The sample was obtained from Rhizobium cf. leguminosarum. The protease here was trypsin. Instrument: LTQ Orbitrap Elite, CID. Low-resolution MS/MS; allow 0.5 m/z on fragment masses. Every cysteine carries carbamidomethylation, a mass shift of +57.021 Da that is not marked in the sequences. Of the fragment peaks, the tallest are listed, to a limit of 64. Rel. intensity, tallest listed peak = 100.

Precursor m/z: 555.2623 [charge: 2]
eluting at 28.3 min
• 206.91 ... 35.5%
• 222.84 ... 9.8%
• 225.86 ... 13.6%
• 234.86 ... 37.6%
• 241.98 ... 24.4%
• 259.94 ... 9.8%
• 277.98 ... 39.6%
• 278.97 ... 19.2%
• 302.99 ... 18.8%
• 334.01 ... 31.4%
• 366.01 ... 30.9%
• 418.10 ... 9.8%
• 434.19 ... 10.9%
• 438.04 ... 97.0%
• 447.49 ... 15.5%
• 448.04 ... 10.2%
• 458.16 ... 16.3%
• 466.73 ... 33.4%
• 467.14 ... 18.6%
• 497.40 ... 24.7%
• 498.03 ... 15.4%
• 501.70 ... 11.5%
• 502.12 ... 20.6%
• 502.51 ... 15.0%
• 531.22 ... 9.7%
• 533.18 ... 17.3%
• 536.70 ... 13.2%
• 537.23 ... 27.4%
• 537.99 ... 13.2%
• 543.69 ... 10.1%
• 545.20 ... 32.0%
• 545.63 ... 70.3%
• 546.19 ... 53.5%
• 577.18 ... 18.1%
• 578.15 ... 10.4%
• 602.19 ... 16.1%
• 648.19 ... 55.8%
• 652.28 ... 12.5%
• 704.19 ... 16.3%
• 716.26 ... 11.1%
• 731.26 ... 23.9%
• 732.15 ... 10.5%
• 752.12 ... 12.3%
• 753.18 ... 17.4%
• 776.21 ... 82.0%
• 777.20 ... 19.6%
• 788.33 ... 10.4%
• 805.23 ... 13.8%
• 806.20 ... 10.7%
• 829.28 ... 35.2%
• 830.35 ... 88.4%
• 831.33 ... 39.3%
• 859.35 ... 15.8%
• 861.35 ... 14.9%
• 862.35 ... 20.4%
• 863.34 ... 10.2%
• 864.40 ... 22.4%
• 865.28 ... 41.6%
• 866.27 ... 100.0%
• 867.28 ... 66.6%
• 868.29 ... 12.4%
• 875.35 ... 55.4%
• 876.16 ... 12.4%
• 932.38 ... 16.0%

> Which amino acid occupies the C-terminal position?
Arginine (R)

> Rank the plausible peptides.
SFVQDDGSVR - high, 95%

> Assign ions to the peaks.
{"206.91": "a2", "234.86": "b2", "334.01": "b3", "418.10": "y4", "434.19": "a4", "438.04": "y8^2", "533.18": "y5", "546.19": "p-H2O^2", "577.18": "b5", "648.19": "y6", "731.26": "b7-H2O", "776.21": "y7", "777.20": "y7+i", "875.35": "y8", "876.16": "y8+i"}